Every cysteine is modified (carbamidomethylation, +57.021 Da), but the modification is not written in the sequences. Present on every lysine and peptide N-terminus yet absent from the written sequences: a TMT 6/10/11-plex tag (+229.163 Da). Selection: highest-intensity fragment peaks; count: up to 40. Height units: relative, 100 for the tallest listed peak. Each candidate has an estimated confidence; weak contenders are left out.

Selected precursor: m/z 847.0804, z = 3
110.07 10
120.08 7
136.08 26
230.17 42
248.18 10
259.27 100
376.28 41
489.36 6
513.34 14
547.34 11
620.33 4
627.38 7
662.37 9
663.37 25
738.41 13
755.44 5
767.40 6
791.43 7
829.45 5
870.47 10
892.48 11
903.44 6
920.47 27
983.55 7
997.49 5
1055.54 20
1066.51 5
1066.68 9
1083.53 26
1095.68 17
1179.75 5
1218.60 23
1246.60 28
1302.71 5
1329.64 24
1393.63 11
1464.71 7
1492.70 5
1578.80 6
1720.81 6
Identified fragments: 376.28 is y1 +K, 513.34 is y2 +H, 627.38 is y3 +N, 755.44 is y4 +Q, 870.47 is y5 +D, 983.55 is y6 +L, 791.43 is b4, 920.47 is b5 +E, 1083.53 is b6 +Y, 1246.60 is b7 +Y, 1393.63 is b8 +M[Oxidation], 738.41 is y4-17, 903.44 is b5-17, 1066.51 is b6-17, 1329.64 is b8-64, 1492.70 is b9-64, 1720.81 is b11-64, 892.48 is a5, 1055.54 is a6, 1218.60 is a7, 110.07 is immonium H, 120.08 is immonium F, 136.08 is immonium Y, 230.17 is tag ion
Ranked matches:
* RFEEEYYM[Oxidation]YLDQNHK (almost certain)
Elemental formula: C109[13C]8H169N25[15N]2O34S | Calculated monoisotopic mass: 2538.2255 Da | Error: -2.4 ppm | Intensity explained: 62% | Bonds covered: 11 of 14 | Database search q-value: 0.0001 | Organism: Bacillus subtilis | Precursor neutral mass: 2538.219 Da | Order not fixed by the main ion series: R1-E4

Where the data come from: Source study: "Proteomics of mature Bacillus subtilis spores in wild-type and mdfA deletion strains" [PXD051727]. Sample from Bacillus subtilis PY79. Sample conditions: strain: PY79; material: mature spores; extract: high pH reversed-phase peptide fraction; fraction: 3. Digestion: trypsin. Tandem mass spectra were obtained on Orbitrap Fusion.